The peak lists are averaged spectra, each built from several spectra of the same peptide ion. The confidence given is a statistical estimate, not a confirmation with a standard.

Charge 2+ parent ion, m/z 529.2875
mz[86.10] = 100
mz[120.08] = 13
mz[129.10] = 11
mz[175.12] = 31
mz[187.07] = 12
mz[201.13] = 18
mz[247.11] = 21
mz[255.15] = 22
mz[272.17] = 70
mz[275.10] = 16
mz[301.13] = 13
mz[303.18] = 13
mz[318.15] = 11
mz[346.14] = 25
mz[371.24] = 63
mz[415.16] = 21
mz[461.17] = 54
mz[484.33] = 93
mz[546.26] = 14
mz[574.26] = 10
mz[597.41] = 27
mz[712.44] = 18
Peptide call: Q[Gln->pyro-Glu]YADIIVPR
Estimated confidence: almost certain, 99%
Modifications: cyclisation to pyroglutamate on Q1; Calculated mass: 1056.5604 Da; Bonds covered: 7 of 8; Species: Escherichia coli
Annotation: 175.12: y1; 272.17: y2; 371.24: y3; 484.33: y4; 597.41: y5; 712.44: y6; 275.10: b2; 346.14: b3; 461.17: b4; 574.26: b5; 255.15: y2-NH3; 247.11: a2; 318.15: a3; 546.26: a5; 187.07: int. AD; 86.10: imm(L/I)

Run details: Sample source (organism): Escherichia coli. Fragmentation was carried out by HCD.